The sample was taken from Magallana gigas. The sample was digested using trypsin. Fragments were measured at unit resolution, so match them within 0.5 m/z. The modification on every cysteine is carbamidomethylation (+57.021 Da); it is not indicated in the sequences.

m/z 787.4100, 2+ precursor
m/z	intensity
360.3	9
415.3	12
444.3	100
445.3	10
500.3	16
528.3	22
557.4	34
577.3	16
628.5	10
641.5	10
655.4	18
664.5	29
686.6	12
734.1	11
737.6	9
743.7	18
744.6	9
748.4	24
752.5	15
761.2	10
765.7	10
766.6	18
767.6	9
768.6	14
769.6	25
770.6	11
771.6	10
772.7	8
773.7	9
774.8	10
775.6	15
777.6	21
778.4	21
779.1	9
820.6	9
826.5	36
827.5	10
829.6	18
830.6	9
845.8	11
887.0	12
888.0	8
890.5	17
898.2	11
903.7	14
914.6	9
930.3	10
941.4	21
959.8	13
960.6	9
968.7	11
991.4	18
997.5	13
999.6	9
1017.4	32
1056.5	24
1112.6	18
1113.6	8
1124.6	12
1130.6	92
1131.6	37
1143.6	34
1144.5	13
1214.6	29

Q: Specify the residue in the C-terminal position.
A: The residue is lysine (K).

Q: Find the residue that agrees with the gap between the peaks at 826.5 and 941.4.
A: The difference is 114.9, which corresponds to aspartate (D), residue mass 115.0.

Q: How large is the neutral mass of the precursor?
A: The calculation (m/z − 1.00728) × 2 returns 1572.805 Da.

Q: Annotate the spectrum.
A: 360.3 = b_3+ | 444.3 = y_4+ | 445.3 = y_4+ iso1 | 500.3 = b_5-H2O+ | 557.4 = y_5+ | 664.5 = y_13++ | 748.4 = b_7+ | 778.4 = precursor-H2O++ | 826.5 = y_8+ | 827.5 = y_8+ iso1 | 941.4 = y_9+ | 1017.4 = b_10+ | 1056.5 = y_10+ | 1112.6 = b_11-H2O+ | 1113.6 = b_11-H2O+ iso1 | 1130.6 = b_11+ | 1131.6 = b_11+ iso1 | 1143.6 = y_11+ | 1144.5 = y_11+ iso1 | 1214.6 = y_12+

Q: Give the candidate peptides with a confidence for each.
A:
1. VFLASDDPTALPEAK | 99%

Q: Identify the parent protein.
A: Alpha-(1,6)-fucosyltransferase (A0A8W8I110), residues 422 to 436; number of other genes with the same peptide: 1.

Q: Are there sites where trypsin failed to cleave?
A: No missed sites.